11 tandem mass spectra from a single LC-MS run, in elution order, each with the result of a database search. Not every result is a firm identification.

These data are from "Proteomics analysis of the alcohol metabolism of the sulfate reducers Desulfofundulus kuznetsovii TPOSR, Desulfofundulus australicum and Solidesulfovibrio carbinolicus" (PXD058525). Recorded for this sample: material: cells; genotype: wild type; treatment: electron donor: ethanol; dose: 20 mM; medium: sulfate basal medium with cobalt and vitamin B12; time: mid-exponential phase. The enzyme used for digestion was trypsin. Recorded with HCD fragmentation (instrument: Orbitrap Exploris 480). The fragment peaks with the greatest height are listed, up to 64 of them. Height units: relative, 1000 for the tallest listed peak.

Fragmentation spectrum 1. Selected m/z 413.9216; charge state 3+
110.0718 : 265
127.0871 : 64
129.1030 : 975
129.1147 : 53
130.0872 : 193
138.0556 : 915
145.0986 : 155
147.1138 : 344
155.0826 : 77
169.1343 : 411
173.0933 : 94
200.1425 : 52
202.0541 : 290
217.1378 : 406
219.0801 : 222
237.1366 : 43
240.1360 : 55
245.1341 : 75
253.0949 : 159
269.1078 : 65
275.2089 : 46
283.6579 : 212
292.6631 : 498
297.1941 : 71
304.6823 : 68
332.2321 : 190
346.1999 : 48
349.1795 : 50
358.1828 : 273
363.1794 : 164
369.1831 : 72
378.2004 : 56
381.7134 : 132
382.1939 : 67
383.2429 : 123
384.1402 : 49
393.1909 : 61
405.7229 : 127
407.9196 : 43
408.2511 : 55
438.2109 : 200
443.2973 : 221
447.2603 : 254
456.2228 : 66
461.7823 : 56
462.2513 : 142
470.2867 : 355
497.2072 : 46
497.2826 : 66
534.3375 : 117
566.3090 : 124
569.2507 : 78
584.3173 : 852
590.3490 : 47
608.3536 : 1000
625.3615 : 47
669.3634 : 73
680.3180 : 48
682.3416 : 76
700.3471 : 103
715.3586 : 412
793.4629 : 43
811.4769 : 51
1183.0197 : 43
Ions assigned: 147.11 y1, 275.21 y2, 443.30 y4, 470.29 y9++, 534.34 y10++, 173.09 b2, 669.36 b7, 129.10 y1-H2O, 130.09 y1-NH3, 461.78 y9-NH3++, 155.08 b2-H2O, 145.10 a2, 407.92 prec-H2O+++, 408.25 prec-NH3+++
Assignment: TAKPAAEKPAKK
Confidence: 0.90
PTMs: none | Backbone bonds with an ion: 6 of 11 | Observed mass: 1238.743 Da

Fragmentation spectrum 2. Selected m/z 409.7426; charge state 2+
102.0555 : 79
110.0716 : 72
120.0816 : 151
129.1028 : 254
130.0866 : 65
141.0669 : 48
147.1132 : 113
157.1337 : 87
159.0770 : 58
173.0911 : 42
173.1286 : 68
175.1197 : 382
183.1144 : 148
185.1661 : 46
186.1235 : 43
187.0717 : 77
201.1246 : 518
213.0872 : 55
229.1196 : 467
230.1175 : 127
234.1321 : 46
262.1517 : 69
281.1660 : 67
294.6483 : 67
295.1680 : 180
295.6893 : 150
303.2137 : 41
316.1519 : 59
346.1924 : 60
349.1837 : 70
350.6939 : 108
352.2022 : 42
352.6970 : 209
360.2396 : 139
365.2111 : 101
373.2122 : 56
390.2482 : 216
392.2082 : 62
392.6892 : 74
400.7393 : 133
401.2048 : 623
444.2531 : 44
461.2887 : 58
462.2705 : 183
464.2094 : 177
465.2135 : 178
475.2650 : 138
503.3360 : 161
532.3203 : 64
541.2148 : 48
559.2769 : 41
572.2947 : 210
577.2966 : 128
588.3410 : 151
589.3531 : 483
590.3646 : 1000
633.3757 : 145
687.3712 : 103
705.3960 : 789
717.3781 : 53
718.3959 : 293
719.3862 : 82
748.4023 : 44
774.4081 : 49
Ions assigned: 147.11 y1, 303.21 y2, 390.25 y3, 503.34 y4, 590.36 y5, 295.69 y5++, 705.40 y6, 229.12 b2, 316.15 b3, 129.10 y1-H2O, 130.09 y1-NH3, 687.37 y6-H2O, 201.12 a2, 400.74 prec-H2O++
Assignment: LDSLSRK
Confidence: 0.95
PTMs: none | Backbone bonds with an ion: 6 of 6 | Observed mass: 817.471 Da

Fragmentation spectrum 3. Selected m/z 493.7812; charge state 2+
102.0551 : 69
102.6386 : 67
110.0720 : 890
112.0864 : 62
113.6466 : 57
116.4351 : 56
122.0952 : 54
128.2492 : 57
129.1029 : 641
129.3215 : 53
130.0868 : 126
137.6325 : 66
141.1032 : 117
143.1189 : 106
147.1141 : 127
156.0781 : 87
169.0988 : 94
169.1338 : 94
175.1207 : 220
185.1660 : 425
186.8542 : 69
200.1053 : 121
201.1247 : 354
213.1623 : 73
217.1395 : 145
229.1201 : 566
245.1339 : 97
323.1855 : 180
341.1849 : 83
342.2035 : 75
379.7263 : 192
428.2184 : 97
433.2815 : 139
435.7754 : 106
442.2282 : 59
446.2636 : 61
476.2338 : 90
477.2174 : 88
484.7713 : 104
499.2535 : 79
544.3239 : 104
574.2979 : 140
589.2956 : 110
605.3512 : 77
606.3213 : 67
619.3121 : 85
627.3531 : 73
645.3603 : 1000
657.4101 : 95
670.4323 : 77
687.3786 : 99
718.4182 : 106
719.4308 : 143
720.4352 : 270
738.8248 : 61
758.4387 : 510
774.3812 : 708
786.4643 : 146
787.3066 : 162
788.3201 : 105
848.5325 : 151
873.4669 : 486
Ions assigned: 147.11 y1, 433.28 y4, 217.14 y4++, 645.36 y6, 323.19 y6++, 758.44 y7, 379.73 y7++, 873.47 y8, 229.12 b2, 342.20 b3, 129.10 y1-H2O, 130.09 y1-NH3, 627.35 y6-H2O, 201.12 a2, 484.77 prec-H2O++, 341.18 internal PDK, 428.22 internal PDKS, 499.25 internal PDKSA
Assignment: IDLPDKSAK
Confidence: 0.75
Observed mass: 985.548 Da

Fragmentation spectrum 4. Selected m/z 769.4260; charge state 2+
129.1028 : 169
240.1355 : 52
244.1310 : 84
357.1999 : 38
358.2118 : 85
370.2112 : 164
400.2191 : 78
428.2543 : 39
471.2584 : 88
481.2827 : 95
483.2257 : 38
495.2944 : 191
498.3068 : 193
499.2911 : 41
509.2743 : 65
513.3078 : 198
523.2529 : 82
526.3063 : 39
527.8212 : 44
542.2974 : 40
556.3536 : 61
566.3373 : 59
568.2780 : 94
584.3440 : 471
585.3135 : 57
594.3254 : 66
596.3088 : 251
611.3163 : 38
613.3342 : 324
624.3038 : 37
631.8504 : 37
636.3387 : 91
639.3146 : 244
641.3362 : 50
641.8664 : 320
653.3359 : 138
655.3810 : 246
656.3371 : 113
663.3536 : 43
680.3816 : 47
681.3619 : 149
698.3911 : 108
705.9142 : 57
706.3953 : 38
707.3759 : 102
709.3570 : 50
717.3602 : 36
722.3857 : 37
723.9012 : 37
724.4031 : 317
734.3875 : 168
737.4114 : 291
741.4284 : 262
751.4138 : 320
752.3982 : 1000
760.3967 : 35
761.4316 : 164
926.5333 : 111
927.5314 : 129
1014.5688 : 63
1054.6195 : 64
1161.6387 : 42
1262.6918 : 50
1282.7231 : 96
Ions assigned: 513.31 y4, 428.25 b5, 542.30 b6, 613.33 b7, 1262.69 y12-H2O, 631.85 y12-H2O++, 240.14 b3-H2O, 596.31 b7-NH3
Assignment: TGVIGNATDVPQPIR
Confidence: 0.30
Observed mass: 1536.837 Da

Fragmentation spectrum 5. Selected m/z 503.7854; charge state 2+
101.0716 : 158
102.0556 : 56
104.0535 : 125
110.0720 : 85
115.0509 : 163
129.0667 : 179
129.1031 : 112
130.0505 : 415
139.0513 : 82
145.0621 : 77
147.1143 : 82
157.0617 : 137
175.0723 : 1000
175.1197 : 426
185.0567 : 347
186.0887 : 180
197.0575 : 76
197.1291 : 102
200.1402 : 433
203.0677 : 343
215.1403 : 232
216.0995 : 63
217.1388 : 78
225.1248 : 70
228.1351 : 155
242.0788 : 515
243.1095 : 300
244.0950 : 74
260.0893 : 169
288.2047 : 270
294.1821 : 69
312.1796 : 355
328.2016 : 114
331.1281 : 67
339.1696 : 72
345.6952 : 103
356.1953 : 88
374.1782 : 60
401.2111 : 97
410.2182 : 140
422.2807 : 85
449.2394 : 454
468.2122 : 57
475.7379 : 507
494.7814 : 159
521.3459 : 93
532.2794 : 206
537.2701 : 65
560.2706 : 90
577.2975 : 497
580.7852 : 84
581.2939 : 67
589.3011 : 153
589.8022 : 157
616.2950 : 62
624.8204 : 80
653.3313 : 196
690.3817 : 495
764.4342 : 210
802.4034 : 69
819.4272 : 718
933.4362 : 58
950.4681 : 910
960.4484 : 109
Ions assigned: 147.11 y1, 294.18 y2, 422.28 y3, 521.35 y4, 764.43 y6, 129.10 y1-H2O, 225.12 b2-H2O, 339.17 b3-H2O, 468.21 b4-H2O, 102.06 a1, 215.14 a2, 494.78 prec-H2O++
Assignment: ELNEVKFK
Confidence: 0.85
PTMs: none | Backbone bonds with an ion: 5 of 7 | Observed mass: 1005.556 Da
Probably co-isolated: DSGANIMEIQHHR/3 at m/z 503.24, with 175.12 y1, 203.07 b2, 260.09 b3, 312.18 y2, 331.13 b4, 449.24 y3, 577.30 y4, 690.38 y5, 819.43 y6, 950.47 y7

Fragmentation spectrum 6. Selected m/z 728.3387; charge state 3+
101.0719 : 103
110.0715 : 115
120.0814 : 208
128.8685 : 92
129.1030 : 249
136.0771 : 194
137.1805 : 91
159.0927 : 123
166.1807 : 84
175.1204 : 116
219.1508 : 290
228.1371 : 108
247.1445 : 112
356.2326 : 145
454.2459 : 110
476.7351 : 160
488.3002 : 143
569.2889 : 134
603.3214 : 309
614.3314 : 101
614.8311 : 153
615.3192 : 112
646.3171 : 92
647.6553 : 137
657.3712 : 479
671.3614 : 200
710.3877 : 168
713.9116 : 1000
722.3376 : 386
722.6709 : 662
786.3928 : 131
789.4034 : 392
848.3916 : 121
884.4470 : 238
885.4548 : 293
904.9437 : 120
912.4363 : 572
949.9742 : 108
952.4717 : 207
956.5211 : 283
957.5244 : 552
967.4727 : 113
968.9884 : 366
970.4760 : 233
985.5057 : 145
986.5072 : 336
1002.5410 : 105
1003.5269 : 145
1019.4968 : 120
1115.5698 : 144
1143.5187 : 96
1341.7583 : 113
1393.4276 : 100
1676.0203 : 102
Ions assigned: 175.12 y1, 488.30 y4, 603.32 y5, 789.40 y6, 952.47 y7, 476.74 y7++, 569.29 y9++, 970.48 y16++, 101.07 a1, 722.34 prec-H2O+++, 722.67 prec-NH3+++, 120.08 immonium F, 136.08 immonium Y, 159.09 immonium W
Assignment: QDGTERPFDNAYWDNKAR
Confidence: 0.90
PTMs: none | Backbone bonds with an ion: 7 of 17 | Observed mass: 2181.994 Da

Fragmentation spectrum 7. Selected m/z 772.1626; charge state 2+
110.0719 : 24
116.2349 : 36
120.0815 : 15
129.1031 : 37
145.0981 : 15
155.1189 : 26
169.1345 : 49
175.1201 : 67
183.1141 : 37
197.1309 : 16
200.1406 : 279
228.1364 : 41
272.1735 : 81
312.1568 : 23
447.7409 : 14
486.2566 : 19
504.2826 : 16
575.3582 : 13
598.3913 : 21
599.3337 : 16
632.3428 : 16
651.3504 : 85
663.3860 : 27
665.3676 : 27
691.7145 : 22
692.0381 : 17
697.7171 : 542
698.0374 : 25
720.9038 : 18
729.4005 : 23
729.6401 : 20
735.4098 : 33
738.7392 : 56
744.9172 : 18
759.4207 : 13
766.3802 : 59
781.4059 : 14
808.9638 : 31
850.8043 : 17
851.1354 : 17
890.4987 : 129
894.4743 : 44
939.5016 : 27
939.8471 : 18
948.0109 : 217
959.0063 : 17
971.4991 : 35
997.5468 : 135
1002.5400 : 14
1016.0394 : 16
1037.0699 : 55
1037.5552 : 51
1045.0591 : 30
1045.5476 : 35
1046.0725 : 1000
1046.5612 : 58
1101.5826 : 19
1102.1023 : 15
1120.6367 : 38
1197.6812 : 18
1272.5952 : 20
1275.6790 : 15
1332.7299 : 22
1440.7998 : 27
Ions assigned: nothing assigned
Assignment: unidentified
Observed mass: 1542.311 Da

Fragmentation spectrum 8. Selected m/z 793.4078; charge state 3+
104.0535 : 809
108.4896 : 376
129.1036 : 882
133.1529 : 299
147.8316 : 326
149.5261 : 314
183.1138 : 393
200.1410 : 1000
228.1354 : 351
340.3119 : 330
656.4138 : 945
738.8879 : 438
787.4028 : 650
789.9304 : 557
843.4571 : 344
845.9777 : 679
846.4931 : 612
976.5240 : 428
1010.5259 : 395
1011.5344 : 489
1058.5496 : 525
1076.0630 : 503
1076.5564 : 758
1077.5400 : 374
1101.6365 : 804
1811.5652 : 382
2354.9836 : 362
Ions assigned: 656.41 y6, 1101.64 y10, 738.89 y13++, 845.98 y15++, 1010.53 y18++, 1076.06 y19++, 228.14 b2, 200.14 a2, 787.40 prec-H2O+++, 104.05 immonium M, 1076.56 y19++ isotope
Assignment: QVMDDVLTMMITDKTPTAVLR
Confidence: 0.80
Observed mass: 2377.202 Da

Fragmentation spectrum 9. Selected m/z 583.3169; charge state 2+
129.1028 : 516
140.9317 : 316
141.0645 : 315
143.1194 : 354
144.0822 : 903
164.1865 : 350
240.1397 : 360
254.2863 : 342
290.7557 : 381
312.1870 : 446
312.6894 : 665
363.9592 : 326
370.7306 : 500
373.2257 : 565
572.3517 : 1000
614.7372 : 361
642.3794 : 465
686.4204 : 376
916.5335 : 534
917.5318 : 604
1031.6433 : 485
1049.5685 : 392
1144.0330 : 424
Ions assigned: nothing assigned
Assignment: no reliable match
Observed mass: 1164.619 Da

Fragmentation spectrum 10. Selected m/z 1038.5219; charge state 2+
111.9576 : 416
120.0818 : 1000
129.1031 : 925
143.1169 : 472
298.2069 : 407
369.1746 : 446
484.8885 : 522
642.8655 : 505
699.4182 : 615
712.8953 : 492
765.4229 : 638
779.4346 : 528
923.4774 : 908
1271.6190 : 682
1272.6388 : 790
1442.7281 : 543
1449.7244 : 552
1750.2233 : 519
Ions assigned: nothing assigned
Assignment: unassigned
Observed mass: 2075.029 Da

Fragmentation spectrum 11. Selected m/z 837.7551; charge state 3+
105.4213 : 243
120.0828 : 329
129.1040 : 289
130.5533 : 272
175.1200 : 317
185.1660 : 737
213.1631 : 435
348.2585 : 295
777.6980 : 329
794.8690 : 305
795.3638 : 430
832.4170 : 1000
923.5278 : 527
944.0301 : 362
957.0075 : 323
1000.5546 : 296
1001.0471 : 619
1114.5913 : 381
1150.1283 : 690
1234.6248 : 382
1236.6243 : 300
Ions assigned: nothing assigned
Assignment: unknown
Observed mass: 2510.243 Da